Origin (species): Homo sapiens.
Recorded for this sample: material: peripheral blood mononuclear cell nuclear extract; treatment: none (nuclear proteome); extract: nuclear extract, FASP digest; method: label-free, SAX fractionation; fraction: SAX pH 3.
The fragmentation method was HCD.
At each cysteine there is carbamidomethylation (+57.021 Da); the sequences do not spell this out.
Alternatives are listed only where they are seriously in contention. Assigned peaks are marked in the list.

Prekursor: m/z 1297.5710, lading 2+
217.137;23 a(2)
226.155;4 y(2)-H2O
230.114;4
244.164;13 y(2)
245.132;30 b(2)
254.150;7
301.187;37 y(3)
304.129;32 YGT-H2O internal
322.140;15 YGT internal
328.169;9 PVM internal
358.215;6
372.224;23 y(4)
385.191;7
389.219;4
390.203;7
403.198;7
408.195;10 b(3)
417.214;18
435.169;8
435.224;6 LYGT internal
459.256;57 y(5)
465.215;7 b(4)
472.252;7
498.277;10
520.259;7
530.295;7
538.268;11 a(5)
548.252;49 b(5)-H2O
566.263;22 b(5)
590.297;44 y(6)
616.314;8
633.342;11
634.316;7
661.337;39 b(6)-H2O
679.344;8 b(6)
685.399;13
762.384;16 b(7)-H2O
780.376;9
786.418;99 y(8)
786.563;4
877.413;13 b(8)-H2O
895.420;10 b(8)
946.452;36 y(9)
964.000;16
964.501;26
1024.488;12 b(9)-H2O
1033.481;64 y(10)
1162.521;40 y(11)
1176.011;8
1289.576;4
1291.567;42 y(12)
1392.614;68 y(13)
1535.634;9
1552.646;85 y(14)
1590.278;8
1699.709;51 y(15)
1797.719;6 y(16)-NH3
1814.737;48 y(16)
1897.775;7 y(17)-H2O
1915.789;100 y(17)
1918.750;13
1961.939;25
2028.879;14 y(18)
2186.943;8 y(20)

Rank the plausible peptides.
#1 MLYGTITDFCTEESCPVMSAGPK [99%]

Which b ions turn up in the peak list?
b2, b3, b4, b5, b6 and b8.

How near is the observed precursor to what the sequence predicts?
Error +2.5 ppm vs. calculated m/z 1297.5677.

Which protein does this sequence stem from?
MOB kinase activator 1B (MOB1B, Q7L9L4), residues 70 to 92.

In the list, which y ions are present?
y2, y3, y4, y5, y6, y8, y9, y10, y11, y12, y13, y14, y15, y16, y17, y18 and y20.